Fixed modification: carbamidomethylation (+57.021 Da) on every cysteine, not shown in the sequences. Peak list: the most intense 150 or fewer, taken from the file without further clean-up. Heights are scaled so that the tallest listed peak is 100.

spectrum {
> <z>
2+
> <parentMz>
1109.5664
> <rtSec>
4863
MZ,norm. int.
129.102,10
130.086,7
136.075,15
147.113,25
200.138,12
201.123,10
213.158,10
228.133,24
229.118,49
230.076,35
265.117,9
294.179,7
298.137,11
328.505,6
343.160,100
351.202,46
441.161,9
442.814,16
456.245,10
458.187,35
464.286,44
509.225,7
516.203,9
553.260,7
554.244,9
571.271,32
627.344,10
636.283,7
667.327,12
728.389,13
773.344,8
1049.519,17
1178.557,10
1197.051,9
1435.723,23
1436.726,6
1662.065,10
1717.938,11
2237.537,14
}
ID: IDNIDIVGSIEGTYTYIGFK
Reliability: secure
Molecular formula: C102H156N22O33; Monoisotopic mass: 2217.1205 Da; Mass error: -1.0 ppm; Matched intensity: 76%; Bond coverage: 10 of 19; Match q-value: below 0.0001; Source protein: Solute-binding protein family 5 domain-containing protein (HMPREF9195_01701, A0AA87NNS8); Observed mass: 2217.118 Da; Residues the ladder does not order: I1-D2, I6-E11, G12-T15
Fragment annotation: 129.102 y1-H2O; 130.086 y1-NH3; 136.075 Y immonium; 147.113 y1; 200.138 internal NI-CO; 201.123 a2; 213.158 internal IV; 228.133 internal NI; 229.118 b2; 230.076 internal DN; 265.117 internal TY; 294.179 y2; 343.160 b3; 351.202 y3; 456.245 b4; 458.187 internal DNID; 464.286 y4; 553.260 b5-H2O; 554.244 b5-NH3; 571.271 b5; 627.344 y5; 667.327 b6-NH3; 1049.519 y9

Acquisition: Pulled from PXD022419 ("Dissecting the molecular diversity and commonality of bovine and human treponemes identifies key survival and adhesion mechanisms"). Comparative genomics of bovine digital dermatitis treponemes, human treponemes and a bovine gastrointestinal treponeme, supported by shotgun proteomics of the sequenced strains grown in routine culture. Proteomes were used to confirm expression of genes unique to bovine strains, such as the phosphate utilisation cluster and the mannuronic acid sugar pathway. The sample: material: cell pellet. Digest: trypsin. Spectrometer: Q Exactive.